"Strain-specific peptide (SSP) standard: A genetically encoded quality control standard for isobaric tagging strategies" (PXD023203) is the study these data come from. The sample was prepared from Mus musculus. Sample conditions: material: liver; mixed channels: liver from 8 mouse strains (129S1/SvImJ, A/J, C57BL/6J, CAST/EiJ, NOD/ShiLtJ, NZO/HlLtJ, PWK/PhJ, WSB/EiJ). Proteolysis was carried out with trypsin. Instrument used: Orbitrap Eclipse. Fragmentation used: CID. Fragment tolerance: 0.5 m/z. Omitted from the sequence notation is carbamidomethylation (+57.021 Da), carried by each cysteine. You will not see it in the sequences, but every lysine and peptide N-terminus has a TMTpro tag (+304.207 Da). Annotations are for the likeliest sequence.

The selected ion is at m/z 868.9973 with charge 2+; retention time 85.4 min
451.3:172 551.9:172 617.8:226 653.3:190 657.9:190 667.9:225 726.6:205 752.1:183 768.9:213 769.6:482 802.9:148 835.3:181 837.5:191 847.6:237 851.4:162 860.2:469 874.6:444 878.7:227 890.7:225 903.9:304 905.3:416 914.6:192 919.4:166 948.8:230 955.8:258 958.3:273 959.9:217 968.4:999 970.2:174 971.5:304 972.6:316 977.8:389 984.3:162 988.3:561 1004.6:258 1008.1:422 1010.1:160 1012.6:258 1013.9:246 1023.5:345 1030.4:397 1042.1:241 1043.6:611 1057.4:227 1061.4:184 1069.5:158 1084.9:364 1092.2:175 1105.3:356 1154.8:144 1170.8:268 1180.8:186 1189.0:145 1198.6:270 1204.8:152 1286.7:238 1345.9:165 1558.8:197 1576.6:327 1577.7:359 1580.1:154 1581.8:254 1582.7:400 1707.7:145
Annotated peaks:
y7: 769.6
y9: 971.5
y11: 1198.6
b3: 653.3
b6: 968.4
b5-H2O: 835.3
parent-H2O^2: 860.2
Putative IDs:
* SFNISDIPVTAIR: 90%
Modified residues: only the fixed ones | Chemical formula: C72[13C]7H130N18[15N]2O23 | Intensity explained: 17% | Cleavages seen: 4 of 12 | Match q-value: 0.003 | Stretches of unproven order: S1-F2, S5-D6, I7-R13